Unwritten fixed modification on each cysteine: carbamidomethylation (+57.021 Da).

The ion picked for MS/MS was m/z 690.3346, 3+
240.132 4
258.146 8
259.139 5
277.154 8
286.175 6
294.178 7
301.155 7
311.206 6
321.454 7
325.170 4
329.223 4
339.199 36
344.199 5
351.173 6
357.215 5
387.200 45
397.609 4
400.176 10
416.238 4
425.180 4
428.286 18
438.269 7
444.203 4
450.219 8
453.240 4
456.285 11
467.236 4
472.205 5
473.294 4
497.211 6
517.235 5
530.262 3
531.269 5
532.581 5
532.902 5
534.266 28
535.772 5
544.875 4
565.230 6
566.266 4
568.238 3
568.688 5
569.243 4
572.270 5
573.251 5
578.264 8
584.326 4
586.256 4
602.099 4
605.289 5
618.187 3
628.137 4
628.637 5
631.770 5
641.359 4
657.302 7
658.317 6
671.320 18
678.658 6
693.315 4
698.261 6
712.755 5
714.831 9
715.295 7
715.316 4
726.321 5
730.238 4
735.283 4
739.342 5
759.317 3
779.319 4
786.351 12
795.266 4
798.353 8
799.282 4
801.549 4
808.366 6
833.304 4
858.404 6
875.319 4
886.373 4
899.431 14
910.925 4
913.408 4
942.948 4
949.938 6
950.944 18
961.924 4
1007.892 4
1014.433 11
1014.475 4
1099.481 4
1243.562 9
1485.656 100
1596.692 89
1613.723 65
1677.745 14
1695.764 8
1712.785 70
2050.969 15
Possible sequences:
1) GLSVVQGDADLDLDHFPDR (secure)
Formula: C89H137N25O32
Mass error: -2.0 ppm
Intensity explained: 61%
Cleavages seen: 13 of 18
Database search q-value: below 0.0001
Protein match: Methyltransferase (CCNA_00558, A0A0H3C502)
Location: 61-79
Precursor neutral mass: 2067.982 Da
Order taken from the database: G1-L2, A9-L11, P17-R19
Explained peaks: 1485.656: y13, 1596.692: y14-NH3, 1712.785: y15, 1613.723: y14, 387.200: y3, 339.199: b4-H2O, 534.266: y4, 428.286: a5, 671.320: y5, 899.431: y7, 786.351: y6, 456.285: b5, 714.831: y12 2+, 450.219: y7 2+, 1695.764: y15-NH3, 798.353: y14-H2O 2+, 258.146: b3, 438.269: b5-H2O, 657.302: y11 2+, 286.175: int SVV, 497.211: int DHFP, 949.938: y17 2+, 357.215: b4, 517.235: y4-NH3, 240.132: b3-H2O, 641.359: b7, 1014.475: y8

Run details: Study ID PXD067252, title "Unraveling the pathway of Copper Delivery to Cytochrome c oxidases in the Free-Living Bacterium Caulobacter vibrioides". Sample: Caulobacter vibrioides NA1000. Enzymatic digestion was performed using trypsin. Acquisition instrument: timsTOF Pro.